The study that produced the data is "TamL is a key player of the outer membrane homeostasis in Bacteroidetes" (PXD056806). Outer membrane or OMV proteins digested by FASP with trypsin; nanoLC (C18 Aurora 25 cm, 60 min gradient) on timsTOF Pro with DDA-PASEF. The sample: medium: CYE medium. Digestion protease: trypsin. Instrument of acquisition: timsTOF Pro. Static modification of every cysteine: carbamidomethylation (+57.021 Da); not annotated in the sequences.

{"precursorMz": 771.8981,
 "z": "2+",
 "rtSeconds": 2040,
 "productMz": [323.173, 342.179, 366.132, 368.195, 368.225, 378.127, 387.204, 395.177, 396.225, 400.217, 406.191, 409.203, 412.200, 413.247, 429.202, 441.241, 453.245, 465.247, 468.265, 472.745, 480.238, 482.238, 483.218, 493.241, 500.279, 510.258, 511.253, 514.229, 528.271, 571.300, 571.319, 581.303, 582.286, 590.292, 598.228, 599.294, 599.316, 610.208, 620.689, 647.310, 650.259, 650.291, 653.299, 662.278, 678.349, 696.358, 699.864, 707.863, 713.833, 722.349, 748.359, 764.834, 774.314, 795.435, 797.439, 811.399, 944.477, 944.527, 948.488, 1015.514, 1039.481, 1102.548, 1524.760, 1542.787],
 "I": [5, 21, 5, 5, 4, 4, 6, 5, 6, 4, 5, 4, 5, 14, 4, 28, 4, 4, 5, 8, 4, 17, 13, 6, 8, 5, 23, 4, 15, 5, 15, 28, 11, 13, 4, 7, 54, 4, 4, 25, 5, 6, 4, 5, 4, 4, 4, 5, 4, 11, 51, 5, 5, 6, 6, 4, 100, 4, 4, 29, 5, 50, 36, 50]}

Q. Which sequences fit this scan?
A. AGVNVSAPVTGPSGSSR (very strong)

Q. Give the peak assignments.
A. 342.179 [b4], 400.217 [internal VNVS], 413.247 [a5], 441.241 [b5], 472.745 [y10^2+], 493.241 [y5], 500.279 [a6], 510.258 [b6-18], 511.253 [b6-17], 528.271 [b6], 571.319 [a7], 581.303 [b7-18], 582.286 [b7-17], 590.292 [y6], 599.316 [b7], 647.310 [y7], 678.349 [b8-18], 696.358 [b8], 707.863 [y15^2+], 748.359 [y8], 795.435 [b9], 944.477 [y10], 1015.514 [y11], 1102.548 [y12], 1542.787 [p]

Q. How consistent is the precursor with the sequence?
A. The expected m/z is 771.8972, making the error +1.2 ppm.

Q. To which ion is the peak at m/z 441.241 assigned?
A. m/z 441.241 represents b5, namely the first 5 residues (AGVNV), charge 1+.

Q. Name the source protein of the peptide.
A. SusC/RagA family TonB-linked outer membrane protein (BKM63_18920, A0A1J7BQE2), residues 148 to 164; the same sequence is also encoded elsewhere (other genes: 1).